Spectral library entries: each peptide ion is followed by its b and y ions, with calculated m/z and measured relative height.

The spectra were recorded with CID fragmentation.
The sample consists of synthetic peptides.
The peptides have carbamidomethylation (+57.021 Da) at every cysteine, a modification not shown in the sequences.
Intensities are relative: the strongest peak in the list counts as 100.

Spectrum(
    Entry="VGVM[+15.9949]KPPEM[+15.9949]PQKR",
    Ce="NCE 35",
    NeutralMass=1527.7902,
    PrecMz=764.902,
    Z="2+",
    peak_list=[(403.20,19,"b4"),(499.76,3,"y8(2+)"),(528.33,6,"y4"),(531.30,19,"b5"),(563.81,6,"y9(2+)"),(637.32,6,"y10(2+)"),(675.36,10,"y5"),(715.37,6,"y12(2+)"),(854.44,6,"b8"),(901.46,6,"y7"),(998.51,100,"y8"),(1001.48,6,"b9"),(1126.60,6,"y9"),(1354.69,10,"b12")]
)

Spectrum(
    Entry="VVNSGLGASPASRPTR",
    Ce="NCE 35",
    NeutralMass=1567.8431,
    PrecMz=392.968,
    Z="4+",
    peak_list=[(175.12,4,"y1"),(199.14,12,"b2"),(262.15,20,"y7(3+)"),(276.17,1,"y2"),(291.16,15,"y8(3+)"),(308.68,4,"y5(2+)"),(313.19,1,"b3"),(314.84,10,"y9(3+)"),(333.85,25,"y10(3+)"),(344.20,7,"y6(2+)"),(371.54,17,"y11(3+)"),(373.22,5,"y3"),(436.24,49,"y8(2+)"),(457.24,29,"b5"),(471.76,22,"y9(2+)"),(490.60,3,"y15(3+)"),(500.27,100,"y10(2+)"),(556.81,3,"y11(2+)"),(570.32,14,"b6"),(585.32,2,"y12(2+)"),(627.35,4,"b7"),(628.84,1,"y13(2+)"),(687.39,1,"y6"),(698.38,3,"b8")]
)

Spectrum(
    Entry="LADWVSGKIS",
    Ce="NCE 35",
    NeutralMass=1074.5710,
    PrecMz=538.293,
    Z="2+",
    peak_list=[(185.13,10,"b2"),(219.13,10,"y2"),(295.68,1,"y6(2+)"),(300.16,13,"b3"),(347.23,4,"y3"),(404.25,24,"y4"),(429.23,25,"b8(2+)"),(446.23,7,"y8(2+)"),(481.75,4,"y9(2+)"),(486.23,100,"b4"),(491.28,76,"y5"),(585.30,49,"b5"),(590.35,38,"y6"),(672.34,19,"b6"),(729.36,4,"b7"),(776.43,14,"y7"),(857.45,68,"b8"),(891.46,28,"y8"),(962.49,3,"y9"),(970.54,35,"b9")]
)

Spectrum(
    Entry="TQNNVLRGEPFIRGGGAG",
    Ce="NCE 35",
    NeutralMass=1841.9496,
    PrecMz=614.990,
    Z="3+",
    peak_list=[(230.11,8,"b2"),(344.16,1,"b3"),(413.73,4,"b7(2+)"),(416.23,48,"y9(2+)"),(442.24,2,"b8(2+)"),(458.20,2,"b4"),(474.24,2,"y6"),(480.75,3,"y10(2+)"),(506.76,37,"b9(2+)"),(555.29,4,"b10(2+)"),(557.27,5,"b5"),(587.33,14,"y7"),(628.82,2,"b11(2+)"),(643.85,11,"y13(2+)"),(670.35,1,"b6"),(685.36,3,"b12(2+)"),(693.39,7,"y14(2+)"),(734.39,6,"y8"),(750.41,12,"y15(2+)"),(763.42,3,"b13(2+)"),(791.93,1,"b14(2+)"),(807.43,100,"y16(2+)"),(820.44,2,"b15(2+)"),(826.45,1,"b7"),(831.45,51,"y9"),(848.95,3,"b16(2+)"),(884.47,3,"b17(2+)"),(1012.52,18,"b9"),(1017.51,3,"y11")]
)

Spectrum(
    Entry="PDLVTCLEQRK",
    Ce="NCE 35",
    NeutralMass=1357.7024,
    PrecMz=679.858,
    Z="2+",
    peak_list=[(213.09,17,"b2"),(303.21,8,"y2"),(326.17,33,"b3"),(417.22,1,"y6(2+)"),(425.24,14,"b4"),(431.27,23,"y3"),(467.74,8,"y7(2+)"),(517.28,7,"y8(2+)"),(526.29,5,"b5"),(560.32,13,"y4"),(573.82,100,"y9(2+)"),(606.81,14,"b10(2+)"),(631.33,13,"y10(2+)"),(673.40,11,"y5"),(799.40,2,"b7"),(833.43,28,"y6"),(928.44,10,"b8"),(934.48,82,"y7"),(1033.55,19,"y8"),(1056.50,2,"b9"),(1146.63,5,"y9"),(1212.60,5,"b10")]
)

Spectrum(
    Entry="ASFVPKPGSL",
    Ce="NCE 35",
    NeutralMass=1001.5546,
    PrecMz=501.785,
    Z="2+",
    peak_list=[(219.13,3,"y2"),(299.68,2,"y6(2+)"),(306.14,10,"b3"),(373.21,3,"y4"),(405.21,49,"b4"),(422.75,7,"y8(2+)"),(466.27,1,"y9(2+)"),(598.36,100,"y6"),(630.36,2,"b6"),(697.42,8,"y7"),(844.49,3,"y8")]
)

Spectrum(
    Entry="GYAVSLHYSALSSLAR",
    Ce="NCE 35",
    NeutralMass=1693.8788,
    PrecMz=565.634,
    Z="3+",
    peak_list=[(175.12,2,"y1"),(221.09,9,"b2"),(246.16,3,"y2"),(267.16,2,"y5(2+)"),(292.13,11,"b3"),(323.70,7,"y6(2+)"),(359.24,7,"y3"),(364.69,1,"b7(2+)"),(391.20,9,"b4"),(402.73,3,"y8(2+)"),(446.27,19,"y4"),(478.23,8,"b5"),(484.26,3,"y9(2+)"),(489.74,8,"b9(2+)"),(525.26,15,"b10(2+)"),(533.30,38,"y5"),(552.79,29,"y10(2+)"),(581.80,29,"b11(2+)"),(591.31,8,"b6"),(609.34,23,"y11(2+)"),(625.31,20,"b12(2+)"),(646.39,12,"y6"),(652.85,66,"y12(2+)"),(668.83,9,"b13(2+)"),(702.39,45,"y13(2+)"),(717.43,6,"y7"),(725.37,17,"b14(2+)"),(728.37,2,"b7"),(737.90,100,"y14(2+)"),(760.89,2,"b15(2+)"),(804.46,3,"y8"),(967.52,1,"y9"),(978.47,2,"b9"),(1049.51,6,"b10"),(1162.59,2,"b11")]
)

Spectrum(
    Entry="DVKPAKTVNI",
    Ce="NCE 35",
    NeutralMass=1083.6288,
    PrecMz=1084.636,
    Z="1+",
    peak_list=[(511.29,5,"b5"),(574.36,10,"y5"),(639.38,20,"b6"),(645.39,3,"y6"),(740.43,10,"b7"),(742.45,100,"y7"),(839.50,55,"b8"),(870.54,27,"y8"),(953.54,34,"b9"),(969.61,88,"y9")]
)

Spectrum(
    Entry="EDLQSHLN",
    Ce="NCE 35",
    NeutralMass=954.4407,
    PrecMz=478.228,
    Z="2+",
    peak_list=[(245.08,9,"b2"),(246.14,4,"y2"),(356.19,22,"y6(2+)"),(358.16,9,"b3"),(383.20,17,"y3"),(413.71,22,"y7(2+)"),(470.24,100,"y4"),(598.29,22,"y5"),(711.38,9,"y6"),(823.39,13,"b7"),(826.41,4,"y7")]
)

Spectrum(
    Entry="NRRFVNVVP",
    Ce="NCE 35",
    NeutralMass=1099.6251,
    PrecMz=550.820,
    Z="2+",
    peak_list=[(215.14,1,"y2"),(394.22,10,"b6(2+)"),(427.25,9,"b3"),(443.75,32,"b7(2+)"),(493.80,100,"y8(2+)"),(527.32,2,"y5"),(830.49,2,"y7"),(886.50,1,"b7"),(985.57,2,"b8"),(986.59,1,"y8")]
)